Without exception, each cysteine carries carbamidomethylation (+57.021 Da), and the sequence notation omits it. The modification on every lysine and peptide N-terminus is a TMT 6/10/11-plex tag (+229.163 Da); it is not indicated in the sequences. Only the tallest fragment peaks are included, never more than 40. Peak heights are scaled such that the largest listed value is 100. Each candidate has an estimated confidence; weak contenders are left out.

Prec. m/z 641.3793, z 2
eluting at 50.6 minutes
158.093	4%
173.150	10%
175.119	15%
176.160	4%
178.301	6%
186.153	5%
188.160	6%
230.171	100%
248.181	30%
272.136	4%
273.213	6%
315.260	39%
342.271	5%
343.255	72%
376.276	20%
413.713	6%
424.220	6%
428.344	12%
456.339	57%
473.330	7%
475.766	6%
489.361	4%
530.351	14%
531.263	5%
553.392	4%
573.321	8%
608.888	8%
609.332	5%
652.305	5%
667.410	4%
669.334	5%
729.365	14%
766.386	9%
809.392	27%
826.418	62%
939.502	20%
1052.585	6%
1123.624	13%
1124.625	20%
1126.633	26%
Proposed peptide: LLPPTQNNR
How sure: 99%
PTMs: only the fixed ones
Monoisotopic mass: 1280.7404 Da
Mass error: +2.9 ppm
Explained intensity: 67%
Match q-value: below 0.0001
Protein: Collagen alpha-1(VI) chain (Col6a1, Q04857)
Residues: 713-721
Species: Mus musculus
Peak assignments:
ion	m/z
y1-NH3	158.093
y1	175.119
intact tag	230.171
y2-NH3	272.136
a1	315.260
b1	343.255
y7(2+)	413.713
int. PPTQ	424.220
a2	428.344
b2	456.339
y4	531.263
b3	553.392
int. PPTQNN	652.305
y6	729.365
y7-NH3	809.392
y7	826.418
y8	939.502

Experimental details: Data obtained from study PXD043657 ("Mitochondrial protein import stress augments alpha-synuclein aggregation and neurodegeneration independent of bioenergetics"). Origin (species): Mus musculus. Recorded for this sample: material: spinal cord, Triton X-100 insoluble fraction; extract: 0.5% Triton X-100 insoluble fraction. Cleaved with trypsin. Instrument of acquisition: Orbitrap Fusion Lumos.